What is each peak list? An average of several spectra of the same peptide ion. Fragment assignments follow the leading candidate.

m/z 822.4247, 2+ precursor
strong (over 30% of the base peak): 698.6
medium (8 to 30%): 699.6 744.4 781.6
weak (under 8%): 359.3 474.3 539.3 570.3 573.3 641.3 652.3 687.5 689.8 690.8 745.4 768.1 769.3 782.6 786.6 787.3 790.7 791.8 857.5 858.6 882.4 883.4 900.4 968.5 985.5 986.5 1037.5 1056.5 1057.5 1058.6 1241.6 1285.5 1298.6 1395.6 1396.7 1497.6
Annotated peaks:
* 359.3 = y3
* 474.3 = y4
* 573.3 = y5
* 687.5 = y6
* 744.4 = y7
* 857.5 = y8
* 985.5 = y9
* 1056.5 = y10
* 1298.6 = y13
* 1395.6 = y14
* 698.6 = y14^2+
* 787.3 = b8
* 900.4 = b9
* 968.5 = y9-NH3
* 769.3 = b8-H2O
* 882.4 = b9-H2O
* 745.4 = y7 13C
* 858.6 = y8 13C
* 986.5 = y9 13C
* 1057.5 = y10 13C
* 1396.7 = y14 13C
Candidate: M[Oxidation]TPGGQAQIGNVDLVK
Posterior probability: 99%
Elemental formula: C69H118N20O24S; Theoretical neutral mass: 1642.8349 Da; Matched intensity: 78%; Bond coverage: 10 of 15; From protein: DNA-binding transcriptional dual regulator NagC (nagC, P0AF20); Organism: Escherichia coli; Stretches of unproven order: M1-T2, G4-Q6, L14-K16

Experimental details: The sample derives from Escherichia coli. The experiment used CID for fragmentation. Fragment m/z values are accurate only to about 0.5.